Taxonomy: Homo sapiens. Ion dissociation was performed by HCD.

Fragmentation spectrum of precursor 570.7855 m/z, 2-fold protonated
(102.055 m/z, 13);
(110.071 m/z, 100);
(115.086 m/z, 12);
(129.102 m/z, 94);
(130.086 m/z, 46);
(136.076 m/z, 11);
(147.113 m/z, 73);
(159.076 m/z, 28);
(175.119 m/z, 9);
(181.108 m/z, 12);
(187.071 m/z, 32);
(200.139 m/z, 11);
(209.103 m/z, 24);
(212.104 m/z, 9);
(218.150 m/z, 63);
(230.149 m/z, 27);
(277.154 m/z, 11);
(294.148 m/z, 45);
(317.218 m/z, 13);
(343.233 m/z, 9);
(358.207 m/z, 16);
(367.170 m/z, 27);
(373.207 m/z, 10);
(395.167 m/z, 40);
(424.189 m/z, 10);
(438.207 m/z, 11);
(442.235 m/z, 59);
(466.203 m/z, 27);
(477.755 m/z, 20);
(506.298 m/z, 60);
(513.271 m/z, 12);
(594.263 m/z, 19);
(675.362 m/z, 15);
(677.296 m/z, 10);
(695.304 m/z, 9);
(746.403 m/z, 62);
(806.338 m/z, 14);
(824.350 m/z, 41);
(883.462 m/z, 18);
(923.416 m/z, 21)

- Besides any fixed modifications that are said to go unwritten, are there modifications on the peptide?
  No.

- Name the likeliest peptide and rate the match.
  DAAHAQTEVAK, probability 99%

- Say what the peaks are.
  E immonium	102.055
H immonium	110.071
y1-18	129.102
y1-17	130.086
y1	147.113
a2	159.076
internal AH-28	181.108
b2	187.071
y2-18	200.139
internal AH	209.103
y2	218.150
y3	317.218
a4	367.170
b4	395.167
a5	438.207
y8^2	442.235
b5	466.203
y9^2	477.755
y10^2	513.271
b6	594.263
y6	675.362
b7-18	677.296
b7	695.304
y7	746.403
b8-18	806.338
b8	824.350
y8	883.462
b9	923.416

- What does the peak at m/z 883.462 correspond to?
  Peak at m/z 883.462, assigned y8: the last 8 residues (HAQTEVAK), charge 1+.

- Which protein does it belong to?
  Mitochondrial import receptor subunit TOM70 (TOMM70, O94826), residues 589 to 599.

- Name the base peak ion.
  At m/z 110.071: H immonium, corresponding to the immonium ion of histidine.